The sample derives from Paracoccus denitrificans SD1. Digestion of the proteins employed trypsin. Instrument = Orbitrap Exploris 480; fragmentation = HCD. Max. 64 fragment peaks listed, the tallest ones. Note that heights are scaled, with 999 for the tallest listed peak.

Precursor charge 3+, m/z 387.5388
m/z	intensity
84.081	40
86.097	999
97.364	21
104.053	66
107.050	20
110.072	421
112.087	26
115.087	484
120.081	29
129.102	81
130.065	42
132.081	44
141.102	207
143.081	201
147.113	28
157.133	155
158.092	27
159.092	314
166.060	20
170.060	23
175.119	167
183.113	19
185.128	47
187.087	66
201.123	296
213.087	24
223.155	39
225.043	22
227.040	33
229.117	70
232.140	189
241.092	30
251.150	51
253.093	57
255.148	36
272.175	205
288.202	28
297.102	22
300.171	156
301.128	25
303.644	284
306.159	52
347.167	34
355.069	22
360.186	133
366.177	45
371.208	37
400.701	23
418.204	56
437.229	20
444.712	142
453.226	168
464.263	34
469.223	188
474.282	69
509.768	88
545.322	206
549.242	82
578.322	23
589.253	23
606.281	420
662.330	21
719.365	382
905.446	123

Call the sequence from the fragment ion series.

Precursor (3+) at m/z 387.5388: neutral mass 1159.595 Da.

y series (read from the C-terminus; start 19.018, water plus a proton):
y1 175.119: +156.101 = R
y2 306.159: +131.040 = M
y3 469.223: +163.064 = Y
y4 606.281: +137.058 = H
y5 719.365: +113.084 = L/I
y6 905.446: +186.081 = W
From the end of the y ladder to the whole peptide (MH+): 255.16 = a gap that fits R + V (order open)

From these steps alone: <gap 255.16>WLHYMR. I and L are not distinguished.

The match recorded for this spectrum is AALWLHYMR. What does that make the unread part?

AAL accounts for the 255.16 gap (calc. 255.158).
The whole peptide comes to 1159.596 Da, against 1159.595 measured.

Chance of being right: 99%
Peak labels: 175.119 = y1; 306.159 = y2; 469.223 = y3; 606.281 = y4; 303.644 = y4^2; 719.365 = y5; 360.186 = y5^2; 905.446 = y6; 453.226 = y6^2; 509.768 = y7^2; 143.081 = b2; 158.092 = y1-NH3; 589.253 = y4-NH3; 444.712 = y6-NH3^2; 115.087 = a2; 157.133 = AL-CO internal; 185.128 = AL internal; 223.155 = LH-CO internal; 251.150 = LH internal; 272.175 = LW-CO internal; 300.171 = LW internal; 301.128 = HY internal; 371.208 = ALW internal; 437.229 = WLH internal; 86.097 = immonium L/I; 104.053 = immonium M; 110.072 = immonium H; 112.087 = immonium R-NH3; 159.092 = immonium W